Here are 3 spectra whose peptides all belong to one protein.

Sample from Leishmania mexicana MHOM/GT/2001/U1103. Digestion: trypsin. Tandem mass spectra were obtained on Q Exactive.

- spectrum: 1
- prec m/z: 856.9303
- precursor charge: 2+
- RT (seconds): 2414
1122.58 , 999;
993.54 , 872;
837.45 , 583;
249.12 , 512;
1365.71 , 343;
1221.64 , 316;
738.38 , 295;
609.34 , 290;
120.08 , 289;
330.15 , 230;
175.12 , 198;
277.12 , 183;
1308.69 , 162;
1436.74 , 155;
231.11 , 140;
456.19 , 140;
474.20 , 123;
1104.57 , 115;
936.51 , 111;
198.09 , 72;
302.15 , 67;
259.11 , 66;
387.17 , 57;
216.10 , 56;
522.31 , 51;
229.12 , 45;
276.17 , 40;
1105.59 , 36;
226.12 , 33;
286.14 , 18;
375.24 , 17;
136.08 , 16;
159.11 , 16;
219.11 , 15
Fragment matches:
| m/z | ion |
|---|---|
| 120.08 | imm F |
| 175.12 | y1+ |
| 198.09 | internal-AGS-H2O |
| 216.10 | internal-AGS |
| 219.11 | internal-FA |
| 229.12 | internal-VE |
| 249.12 | a2+ |
| 259.11 | b2-H2O+ |
| 276.17 | y2+ |
| 277.12 | b2+ |
| 286.14 | internal-VEG |
| 330.15 | b3-H2O+ |
| 375.24 | y3+ |
| 387.17 | b4-H2O+ |
| 474.20 | b5-H2O+ |
| 522.31 | y4+ |
| 609.34 | y5+ |
| 738.38 | y6+ |
| 837.45 | y7+ |
| 936.51 | y8+ |
| 993.54 | y9+ |
| 1104.57 | y10-H2O+ |
| 1122.58 | y10+ |
| 1221.64 | y11+ |
| 1308.69 | y12+ |
| 1365.71 | y13+ |
| 1436.74 | y14+ |
Best hit: EFAGSVEGVVESFVTR 0.99

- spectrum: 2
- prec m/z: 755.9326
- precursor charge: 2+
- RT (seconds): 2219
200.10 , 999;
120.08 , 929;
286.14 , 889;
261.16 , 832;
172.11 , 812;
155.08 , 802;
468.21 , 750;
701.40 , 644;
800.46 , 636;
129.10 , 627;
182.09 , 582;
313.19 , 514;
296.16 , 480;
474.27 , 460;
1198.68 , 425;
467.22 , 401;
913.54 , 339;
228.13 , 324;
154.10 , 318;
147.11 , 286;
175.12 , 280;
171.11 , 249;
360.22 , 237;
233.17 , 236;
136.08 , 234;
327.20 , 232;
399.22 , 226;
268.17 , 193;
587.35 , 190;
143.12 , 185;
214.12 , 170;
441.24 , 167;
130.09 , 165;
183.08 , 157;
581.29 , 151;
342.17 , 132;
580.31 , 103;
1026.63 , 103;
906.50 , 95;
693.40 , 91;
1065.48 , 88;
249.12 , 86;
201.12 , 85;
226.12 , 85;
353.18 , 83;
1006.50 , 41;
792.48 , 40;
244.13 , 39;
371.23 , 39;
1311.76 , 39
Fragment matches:
| m/z | ion |
|---|---|
| 129.10 | y1-H2O+ |
| 130.09 | y1-NH3+ |
| 143.12 | internal-IG-CO |
| 147.11 | y1+ |
| 171.11 | internal-IG |
| 172.11 | a2+ |
| 182.09 | b2-H2O+ |
| 183.08 | b2-NH3+ |
| 200.10 | b2+ |
| 214.12 | internal-VN |
| 228.13 | internal-NL |
| 244.13 | y2-NH3+ |
| 261.16 | y2+ |
| 286.14 | internal-IGD |
| 296.16 | b3-NH3+ |
| 313.19 | b3+ |
| 327.20 | internal-LVN |
| 353.18 | b4-NH3+ |
| 360.22 | y3+ |
| 399.22 | internal-IGDL |
| 441.24 | internal-VNLN |
| 467.22 | b5-H2O+ |
| 468.21 | b5-NH3+ |
| 474.27 | y4+ |
| 580.31 | b6-H2O+ |
| 581.29 | b6-NH3+ |
| 587.35 | y5+ |
| 693.40 | b7-H2O+ |
| 701.40 | y6+ |
| 800.46 | y7+ |
| 906.50 | b9-H2O+ |
| 913.54 | y8+ |
| 1026.63 | y9+ |
| 1198.68 | y11+ |
| 1311.76 | y12+ |
Best hit: QAIGDLLVNLNVNK 0.99

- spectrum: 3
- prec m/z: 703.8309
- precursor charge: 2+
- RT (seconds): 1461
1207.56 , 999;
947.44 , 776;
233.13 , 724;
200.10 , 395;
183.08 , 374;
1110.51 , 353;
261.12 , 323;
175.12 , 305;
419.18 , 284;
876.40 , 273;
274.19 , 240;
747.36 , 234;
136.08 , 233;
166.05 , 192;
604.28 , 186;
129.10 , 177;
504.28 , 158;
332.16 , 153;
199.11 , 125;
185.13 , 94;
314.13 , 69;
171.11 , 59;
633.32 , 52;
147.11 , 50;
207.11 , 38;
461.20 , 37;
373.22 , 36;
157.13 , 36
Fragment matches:
| m/z | ion |
|---|---|
| 136.08 | imm Y |
| 175.12 | y1+ |
| 183.08 | b2-NH3+ |
| 200.10 | b2+ |
| 233.13 | internal-PY-CO |
| 261.12 | internal-PY |
| 274.19 | y2+ |
| 332.16 | internal-PYA |
| 461.20 | internal-PYAE |
| 504.28 | y4+ |
| 604.28 | y10++ |
| 633.32 | y5+ |
| 747.36 | y6+ |
| 876.40 | y7+ |
| 947.44 | y8+ |
| 1110.51 | y9+ |
| 1207.56 | y10+ |
Best hit: AQPYAENETEVR 0.99

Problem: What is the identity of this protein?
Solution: Dipeptidyl peptidase 3 (LMXM_05_0960, E9AKK2).

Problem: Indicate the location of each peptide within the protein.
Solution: AQPYAENETEVR (245-256), QAIGDLLVNLNVNK (590-603), EFAGSVEGVVESFVTR (658-673).

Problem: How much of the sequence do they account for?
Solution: They account for 42 of the protein's 679 residues (6%).